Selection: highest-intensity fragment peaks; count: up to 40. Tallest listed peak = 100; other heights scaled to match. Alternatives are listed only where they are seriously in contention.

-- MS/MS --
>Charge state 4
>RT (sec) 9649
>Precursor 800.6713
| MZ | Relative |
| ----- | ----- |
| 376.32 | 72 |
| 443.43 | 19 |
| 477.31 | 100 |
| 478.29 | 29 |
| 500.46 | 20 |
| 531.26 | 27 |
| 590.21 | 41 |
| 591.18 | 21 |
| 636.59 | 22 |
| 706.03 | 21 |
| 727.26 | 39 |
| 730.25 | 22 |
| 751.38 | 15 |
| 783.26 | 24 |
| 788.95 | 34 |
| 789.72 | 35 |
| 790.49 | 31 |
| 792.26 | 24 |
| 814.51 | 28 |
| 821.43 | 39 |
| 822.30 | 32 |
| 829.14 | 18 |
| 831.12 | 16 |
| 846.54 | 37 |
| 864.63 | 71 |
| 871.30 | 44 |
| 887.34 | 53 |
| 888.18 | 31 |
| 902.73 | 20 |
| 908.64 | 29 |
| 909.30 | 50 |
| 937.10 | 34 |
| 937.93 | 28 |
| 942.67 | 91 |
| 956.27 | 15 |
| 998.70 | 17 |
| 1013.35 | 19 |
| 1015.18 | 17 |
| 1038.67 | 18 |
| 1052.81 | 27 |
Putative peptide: (+229.16)-VTPSISALC(+57.02)LDDTGITNSC(+57.02)IDFLTK(+229.16)
Confidence: strong
Modified residues: a TMT 6/10/11-plex tag on the N-terminus, carbamidomethylation on C9, carbamidomethylation on C19 and a TMT 6/10/11-plex tag on K25
Molecular formula: C133[13C]8H233N31[15N]2O46S2
Calculated monoisotopic mass: 3198.6558 Da
Precursor error: +0.1 ppm
Explained intensity: 37%
Neutral mass: 3198.656 Da
Order not fixed by the main ion series: V1-I5, C9-L10, T13-I15, T16-F22
Peak annotations: 376.32 (y1) | 443.43 (b7²⁺) | 477.31 (y2) | 478.29 (y2+i) | 590.21 (y3) | 591.18 (y3+i) | 636.59 (b10²⁺) | 727.26 (b5) | 751.38 (b12²⁺) | 814.51 (b6) | 821.43 (b14-H2O²⁺) | 887.34 (b15²⁺) | 998.70 (b8)

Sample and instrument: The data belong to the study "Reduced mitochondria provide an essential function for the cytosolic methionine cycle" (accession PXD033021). Species: Paratrimastix pyriformis. Experimental condition: material: cells; tmt channels: differential centrifugation subcellular fractions (LOPIT). Proteolysis was carried out with trypsin. The instrument in this experiment was Orbitrap Fusion; ions were fragmented by CID. Fragments were measured at unit resolution, so match them within 0.5 m/z.